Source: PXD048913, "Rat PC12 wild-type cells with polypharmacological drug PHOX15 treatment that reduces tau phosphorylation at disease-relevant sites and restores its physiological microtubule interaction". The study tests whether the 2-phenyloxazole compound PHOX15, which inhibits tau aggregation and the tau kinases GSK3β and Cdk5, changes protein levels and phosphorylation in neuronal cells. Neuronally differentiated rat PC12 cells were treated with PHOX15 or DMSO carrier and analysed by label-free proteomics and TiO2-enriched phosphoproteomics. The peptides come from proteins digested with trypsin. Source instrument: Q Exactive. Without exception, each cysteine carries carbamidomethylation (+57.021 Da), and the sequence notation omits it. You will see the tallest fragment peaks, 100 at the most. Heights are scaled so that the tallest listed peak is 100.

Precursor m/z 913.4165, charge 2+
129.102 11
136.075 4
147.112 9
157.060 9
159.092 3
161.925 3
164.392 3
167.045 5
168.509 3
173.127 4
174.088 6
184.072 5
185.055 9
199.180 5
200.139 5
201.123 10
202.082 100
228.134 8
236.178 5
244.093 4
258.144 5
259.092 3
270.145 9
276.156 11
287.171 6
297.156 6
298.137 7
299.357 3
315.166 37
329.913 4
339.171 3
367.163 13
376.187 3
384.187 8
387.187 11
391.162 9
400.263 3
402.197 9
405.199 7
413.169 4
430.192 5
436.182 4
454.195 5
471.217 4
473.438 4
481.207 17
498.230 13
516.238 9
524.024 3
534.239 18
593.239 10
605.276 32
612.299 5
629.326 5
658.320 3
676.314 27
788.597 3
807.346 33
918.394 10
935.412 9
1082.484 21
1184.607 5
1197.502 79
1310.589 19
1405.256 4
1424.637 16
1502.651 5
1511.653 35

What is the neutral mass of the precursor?
It comes to 1824.818 Da, via (m/z − 1.00728) × 2.

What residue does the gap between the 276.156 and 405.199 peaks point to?
The gap is 129.043, which matches glutamate (E), residue mass 129.043.

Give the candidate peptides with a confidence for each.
{"SNLSNIDFQMAAEEEK": "near certain"}

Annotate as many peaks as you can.
129.102 [y1-H2O], 147.112 [y1], 173.127 [int. LS-CO], 174.088 [a2], 184.072 [b2-H2O], 185.055 [b2-NH3], 200.139 [int. NL-CO], 201.123 [int. LS], 202.082 [b2], 228.134 [int. NL], 258.144 [y2-H2O], 259.092 [int. EE], 276.156 [y2], 287.171 [a3], 297.156 [b3-H2O], 298.137 [b3-NH3], 315.166 [b3], 376.187 [int. IDF], 384.187 [b4-H2O], 387.187 [y3-H2O], 391.162 [int. DFQ], 402.197 [b4], 405.199 [y3], 430.192 [int. SNID], 498.230 [b5-H2O], 516.238 [b5], 534.239 [y4], 605.276 [y5], 612.299 [b6-NH3], 629.326 [b6], 676.314 [y6], 807.346 [y7], 918.394 [y8-NH3], 935.412 [y8], 1082.484 [y9], 1197.502 [y10], 1310.589 [y11], 1424.637 [y12], 1511.653 [y13]